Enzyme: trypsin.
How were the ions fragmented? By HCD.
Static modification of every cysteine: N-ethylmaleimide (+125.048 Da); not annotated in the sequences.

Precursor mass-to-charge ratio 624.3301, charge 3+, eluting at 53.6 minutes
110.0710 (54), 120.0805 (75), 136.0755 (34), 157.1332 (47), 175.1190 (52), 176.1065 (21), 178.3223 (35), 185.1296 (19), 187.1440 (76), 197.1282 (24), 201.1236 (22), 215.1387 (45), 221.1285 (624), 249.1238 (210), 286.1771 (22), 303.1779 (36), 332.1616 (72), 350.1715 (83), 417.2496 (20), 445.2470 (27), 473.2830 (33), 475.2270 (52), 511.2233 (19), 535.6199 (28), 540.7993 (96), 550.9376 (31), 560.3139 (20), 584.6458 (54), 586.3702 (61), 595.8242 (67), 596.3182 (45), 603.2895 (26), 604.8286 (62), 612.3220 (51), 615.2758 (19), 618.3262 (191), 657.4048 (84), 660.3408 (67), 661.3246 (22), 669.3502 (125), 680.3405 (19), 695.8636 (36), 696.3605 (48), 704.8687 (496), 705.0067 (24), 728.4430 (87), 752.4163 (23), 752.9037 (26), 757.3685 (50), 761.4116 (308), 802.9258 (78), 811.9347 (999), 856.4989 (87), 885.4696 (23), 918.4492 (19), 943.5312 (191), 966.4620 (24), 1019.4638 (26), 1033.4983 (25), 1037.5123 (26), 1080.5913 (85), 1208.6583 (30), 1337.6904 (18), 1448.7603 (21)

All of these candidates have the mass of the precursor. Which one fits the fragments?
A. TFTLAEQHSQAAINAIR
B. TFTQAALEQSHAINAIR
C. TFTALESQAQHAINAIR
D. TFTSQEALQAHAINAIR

Select A (TFTLAEQHSQAAINAIR). b and y ions matched to peaks: 19 for A, 9 for B, 13 for C and 9 for D.

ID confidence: near certain, 99%
Peak identities: 110.0710 immonium H; 120.0805 immonium F; 157.1332 int(LA-CO); 175.1190 y(1); 185.1296 int(LA); 187.1440 int(TL-CO); 197.1282 int(TL-H2O); 215.1387 int(TL); 221.1285 a(2); 249.1238 b(2); 286.1771 int(TLA); 332.1616 b(3)-H2O; 350.1715 b(3); 445.2470 b(4)-H2O; 473.2830 y(4); 540.7993 y(10)²⁺; 586.3702 y(5); 595.8242 y(11)-H2O²⁺; 596.3182 y(11)-NH3²⁺; 604.8286 y(11)²⁺; 618.3262 precursor-H2O³⁺; 657.4048 y(6); 660.3408 y(12)-H2O²⁺; 669.3502 y(12)²⁺; 695.8636 y(13)-H2O²⁺; 696.3605 y(13)-NH3²⁺; 704.8687 y(13)²⁺; 728.4430 y(7); 752.9037 y(14)-NH3²⁺; 761.4116 y(14)²⁺; 802.9258 y(15)-H2O²⁺; 811.9347 y(15)²⁺; 856.4989 y(8); 885.4696 y(16)²⁺; 943.5312 y(9); 1080.5913 y(10); 1208.6583 y(11); 1337.6904 y(12)